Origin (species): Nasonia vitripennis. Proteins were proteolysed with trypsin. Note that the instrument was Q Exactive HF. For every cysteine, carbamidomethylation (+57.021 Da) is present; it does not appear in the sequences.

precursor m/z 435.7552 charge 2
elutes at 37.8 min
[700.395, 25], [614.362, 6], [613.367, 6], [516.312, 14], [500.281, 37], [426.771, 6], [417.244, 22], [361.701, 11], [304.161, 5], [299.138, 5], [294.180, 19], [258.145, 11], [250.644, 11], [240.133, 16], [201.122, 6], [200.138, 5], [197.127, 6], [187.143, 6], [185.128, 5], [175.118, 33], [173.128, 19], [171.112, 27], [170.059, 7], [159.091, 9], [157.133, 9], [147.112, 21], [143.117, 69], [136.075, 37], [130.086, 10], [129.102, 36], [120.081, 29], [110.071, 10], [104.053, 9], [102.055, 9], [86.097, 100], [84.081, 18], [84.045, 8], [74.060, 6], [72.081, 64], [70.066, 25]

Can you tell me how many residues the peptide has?
8 amino acid residues.

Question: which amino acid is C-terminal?
Arginine, i.e. R.

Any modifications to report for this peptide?
None.

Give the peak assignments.
175.12 y1 +R, 304.16 y2 +E, 500.28 y4 +PV, 250.64 y4^2, 613.37 y5 +L, 700.40 y6 +S, 171.11 b2 +AV, 258.15 b3 +S, 240.13 b3-18, 143.12 a2, 173.13 int(SL-28), 197.13 int(PV), 201.12 int(SL), 70.07 immonium P, 72.08 immonium V, 84.05 immonium E-18, 86.10 immonium L/I, 102.06 immonium E

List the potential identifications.
- AVSLPVER (prob. 98%)

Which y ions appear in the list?
y1, y2, y4, y5 and y6.